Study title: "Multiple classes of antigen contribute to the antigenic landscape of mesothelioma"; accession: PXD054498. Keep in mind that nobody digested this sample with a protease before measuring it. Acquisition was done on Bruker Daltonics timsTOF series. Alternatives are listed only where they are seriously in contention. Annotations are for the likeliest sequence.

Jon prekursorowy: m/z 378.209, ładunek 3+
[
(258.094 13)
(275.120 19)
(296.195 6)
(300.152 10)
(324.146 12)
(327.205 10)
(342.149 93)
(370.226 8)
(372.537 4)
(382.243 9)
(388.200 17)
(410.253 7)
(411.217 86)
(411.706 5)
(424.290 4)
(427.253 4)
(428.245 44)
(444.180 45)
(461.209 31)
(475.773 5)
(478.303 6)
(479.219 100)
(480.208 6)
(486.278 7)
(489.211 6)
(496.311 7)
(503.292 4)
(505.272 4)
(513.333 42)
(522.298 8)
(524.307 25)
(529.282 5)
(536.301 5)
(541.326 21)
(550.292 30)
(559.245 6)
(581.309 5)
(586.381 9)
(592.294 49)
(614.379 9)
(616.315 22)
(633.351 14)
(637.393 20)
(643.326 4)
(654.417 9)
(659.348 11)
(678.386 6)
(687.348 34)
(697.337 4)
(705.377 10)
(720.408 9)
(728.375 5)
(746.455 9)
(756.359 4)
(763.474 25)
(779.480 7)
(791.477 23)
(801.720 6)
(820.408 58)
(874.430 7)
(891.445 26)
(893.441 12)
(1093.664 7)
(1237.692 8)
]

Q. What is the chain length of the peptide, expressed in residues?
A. It contains 9 residues.

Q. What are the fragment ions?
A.
internal HH: 275.120
b3-NH3: 296.195
internal LAD: 300.152
y2-H2O: 324.146
y2: 342.149
precursor-NH3³⁺: 372.537
b4-NH3: 411.217
b4: 428.245
y3-H2O: 461.209
y3: 479.219
a5: 513.333
b5-NH3: 524.307
b5: 541.326
y4: 592.294
b6-NH3: 637.393
b6: 654.417
y5: 705.377
a7: 763.474
b7: 791.477
y6: 820.408
y7: 891.445

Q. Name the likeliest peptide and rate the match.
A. {"KLADIIHHW": "99%"}